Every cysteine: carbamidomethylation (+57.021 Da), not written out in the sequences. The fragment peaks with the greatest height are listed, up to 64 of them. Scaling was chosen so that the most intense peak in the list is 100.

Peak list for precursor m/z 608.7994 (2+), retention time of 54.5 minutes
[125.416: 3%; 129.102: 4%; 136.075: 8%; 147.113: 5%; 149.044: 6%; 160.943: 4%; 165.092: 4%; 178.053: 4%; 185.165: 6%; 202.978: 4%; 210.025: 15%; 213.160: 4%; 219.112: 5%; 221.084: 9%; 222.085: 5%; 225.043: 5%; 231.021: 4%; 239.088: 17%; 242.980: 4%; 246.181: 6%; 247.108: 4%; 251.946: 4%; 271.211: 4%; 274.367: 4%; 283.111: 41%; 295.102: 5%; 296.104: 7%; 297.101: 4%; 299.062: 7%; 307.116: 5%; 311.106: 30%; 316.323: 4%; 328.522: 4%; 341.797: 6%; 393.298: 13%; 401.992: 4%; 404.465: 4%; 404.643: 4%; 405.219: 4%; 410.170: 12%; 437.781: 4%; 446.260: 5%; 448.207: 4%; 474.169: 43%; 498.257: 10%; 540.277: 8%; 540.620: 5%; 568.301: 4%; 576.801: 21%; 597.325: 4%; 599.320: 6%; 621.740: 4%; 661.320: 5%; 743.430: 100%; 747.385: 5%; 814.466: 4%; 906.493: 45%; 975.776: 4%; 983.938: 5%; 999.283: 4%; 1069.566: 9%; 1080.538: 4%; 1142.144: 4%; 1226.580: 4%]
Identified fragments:
| m/z | ion |
|---|---|
| 147.113 | y1 +K |
| 246.181 | y2 +V |
| 446.260 | y4 +AE |
| 743.430 | y7 +PSL |
| 906.493 | y8 +Y |
| 1069.566 | y9 +Y |
| 311.106 | b2 +M(ox)Y |
| 474.169 | b3 +Y |
| 129.102 | y1-18 |
| 247.108 | b2-64 |
| 410.170 | b3-64 |
| 283.111 | a2 |
| 576.801 | prec-64^2+ |
| 498.257 | PSLAE internal |
| 597.325 | PSLAEV internal |
| 136.075 | immonium Y |
First choice: M(ox)YYPSLAEVK (99%)
Modifications: oxidation on M1; Chemical formula: C56H85N11O17S; Precursor mass error: -0.3 ppm; Cleavages seen: 6 of 9; Protein's organism: Dehalococcoides mccartyi; Precursor neutral mass: 1215.584 Da

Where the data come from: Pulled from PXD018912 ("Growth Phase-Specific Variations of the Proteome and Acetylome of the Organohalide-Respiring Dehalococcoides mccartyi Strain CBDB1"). Species sampled: Dehalococcoides mccartyi CBDB1. The digest was prepared with trypsin.